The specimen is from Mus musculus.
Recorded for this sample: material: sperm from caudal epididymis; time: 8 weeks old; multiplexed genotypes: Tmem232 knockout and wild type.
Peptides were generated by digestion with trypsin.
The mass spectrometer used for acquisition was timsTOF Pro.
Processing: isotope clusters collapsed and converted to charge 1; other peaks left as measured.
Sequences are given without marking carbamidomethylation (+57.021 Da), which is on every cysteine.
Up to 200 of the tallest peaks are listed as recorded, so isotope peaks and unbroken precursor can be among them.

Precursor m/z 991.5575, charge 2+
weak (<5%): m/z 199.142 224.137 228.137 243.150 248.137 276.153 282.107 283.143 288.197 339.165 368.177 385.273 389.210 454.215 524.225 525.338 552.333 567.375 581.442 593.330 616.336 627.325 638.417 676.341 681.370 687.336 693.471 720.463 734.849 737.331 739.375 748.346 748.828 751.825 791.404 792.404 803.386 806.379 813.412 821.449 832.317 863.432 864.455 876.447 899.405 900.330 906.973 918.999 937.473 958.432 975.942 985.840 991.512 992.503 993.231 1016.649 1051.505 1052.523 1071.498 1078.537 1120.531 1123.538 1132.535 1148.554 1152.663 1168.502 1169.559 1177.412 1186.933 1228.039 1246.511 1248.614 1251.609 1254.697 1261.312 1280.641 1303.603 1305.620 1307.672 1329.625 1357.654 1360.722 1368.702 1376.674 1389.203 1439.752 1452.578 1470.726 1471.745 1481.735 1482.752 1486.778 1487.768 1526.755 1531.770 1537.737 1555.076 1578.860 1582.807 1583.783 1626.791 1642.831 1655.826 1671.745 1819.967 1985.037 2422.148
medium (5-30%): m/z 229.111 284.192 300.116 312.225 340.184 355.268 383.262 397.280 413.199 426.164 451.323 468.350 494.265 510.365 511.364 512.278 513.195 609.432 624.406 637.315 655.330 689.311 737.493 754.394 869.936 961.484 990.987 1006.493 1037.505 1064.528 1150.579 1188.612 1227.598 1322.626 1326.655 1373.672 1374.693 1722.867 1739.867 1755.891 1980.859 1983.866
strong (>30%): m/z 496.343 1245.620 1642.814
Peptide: IVVALLQPAAQFDAQELR - probable
Calculated monoisotopic mass: 1981.0997 Da; Intensity explained: 32%; Bond coverage: 9 of 17; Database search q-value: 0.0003; Protein match: Annexin A9 (Anxa9, Q9JHQ0); Position in protein: 106-123; Organism: Mus musculus; Precursor neutral mass: 1981.100 Da
Peak identities:
  288.197 y2
  312.225 b3
  355.268 a4
  383.262 b4
  397.280 int. VALL
  468.350 a5
  496.343 b5
  609.432 b6
  616.336 y5
  687.336 y12^2+
  720.463 b7-NH3
  737.493 b7
  791.404 y14-H2O^2+
  1006.493 y8
  1148.554 y10
  1227.598 y11-H2O
  1245.620 y11
  1373.672 y12
  1486.778 y13
  1582.807 y14-NH3